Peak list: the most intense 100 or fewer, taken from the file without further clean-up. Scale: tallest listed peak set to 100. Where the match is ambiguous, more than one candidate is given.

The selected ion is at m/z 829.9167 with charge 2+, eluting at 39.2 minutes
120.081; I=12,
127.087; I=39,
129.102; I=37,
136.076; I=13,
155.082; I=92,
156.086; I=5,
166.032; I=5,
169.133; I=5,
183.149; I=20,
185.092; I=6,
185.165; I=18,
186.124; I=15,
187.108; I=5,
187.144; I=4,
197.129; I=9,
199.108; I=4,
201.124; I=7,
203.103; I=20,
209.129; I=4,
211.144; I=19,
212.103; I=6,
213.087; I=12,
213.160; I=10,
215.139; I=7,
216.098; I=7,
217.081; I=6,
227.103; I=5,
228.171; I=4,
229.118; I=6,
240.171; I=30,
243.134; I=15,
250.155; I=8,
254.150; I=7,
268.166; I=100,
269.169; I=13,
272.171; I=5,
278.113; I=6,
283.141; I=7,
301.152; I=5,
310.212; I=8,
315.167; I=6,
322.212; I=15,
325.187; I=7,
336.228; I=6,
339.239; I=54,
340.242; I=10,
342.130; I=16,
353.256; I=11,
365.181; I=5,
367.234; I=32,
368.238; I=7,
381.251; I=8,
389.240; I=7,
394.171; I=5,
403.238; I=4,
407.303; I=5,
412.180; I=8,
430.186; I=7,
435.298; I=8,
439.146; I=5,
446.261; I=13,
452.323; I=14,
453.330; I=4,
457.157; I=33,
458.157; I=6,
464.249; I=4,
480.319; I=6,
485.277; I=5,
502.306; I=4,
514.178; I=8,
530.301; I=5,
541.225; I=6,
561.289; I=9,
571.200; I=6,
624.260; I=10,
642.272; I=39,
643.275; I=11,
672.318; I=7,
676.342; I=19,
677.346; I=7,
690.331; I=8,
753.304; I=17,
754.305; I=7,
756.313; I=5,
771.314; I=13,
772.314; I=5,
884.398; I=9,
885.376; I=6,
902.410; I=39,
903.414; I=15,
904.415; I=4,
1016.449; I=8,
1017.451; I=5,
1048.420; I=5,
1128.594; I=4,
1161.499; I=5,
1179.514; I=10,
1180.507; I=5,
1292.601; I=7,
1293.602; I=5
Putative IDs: {"GPLVIYNPDEDGKEL": 0.99}
Formula: C74H115N17O26; Mass error: -0.6 ppm; Share of listed intensity explained: 69%; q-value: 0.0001; Source protein: 60S ribosomal protein (AA0117_g3753, A0A177DWF9); Residues: 207-221; Observed mass: 1657.819 Da
Annotation: a2 127.087; immonium Y 136.076; b2 155.082; b2+i 156.086; internal PL-CO 183.149; internal PD-CO 185.092; internal LV-CO 185.165; internal GK 186.124; internal PL 211.144; internal NP 212.103; internal PD 213.087; internal LV 213.160; a3 240.171; y2-H2O 243.134; b3-H2O 250.155; b3 268.166; b3+i 269.169; internal YN 278.113; internal DGK 301.152; internal PLV 310.212; internal GKE 315.167; a4 339.239; a4+i 340.242; internal PDE 342.130; b4 367.234; b4+i 368.238; y3 389.240; y4 446.261; a5 452.323; a5+i 453.330; internal PDED 457.157; internal PDED+i 458.157; b5 480.319; internal PDEDG 514.178; y5 561.289; internal PDEDGK 642.272; internal PDEDGK+i 643.275; y6-H2O 672.318; y6 690.331; y8-H2O 884.398; y8-NH3 885.376; y8 902.410; y8+i 903.414; y8+2i 904.415; y9 1016.449; y9+i 1017.451; y10-H2O 1161.499; y10 1179.514; y11 1292.601; y11+i 1293.602

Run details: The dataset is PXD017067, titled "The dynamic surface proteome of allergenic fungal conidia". Recorded for this sample: organism: Alternaria alternata; material: resting conidia. Proteolysis was carried out with trypsin. The instrument was Q Exactive.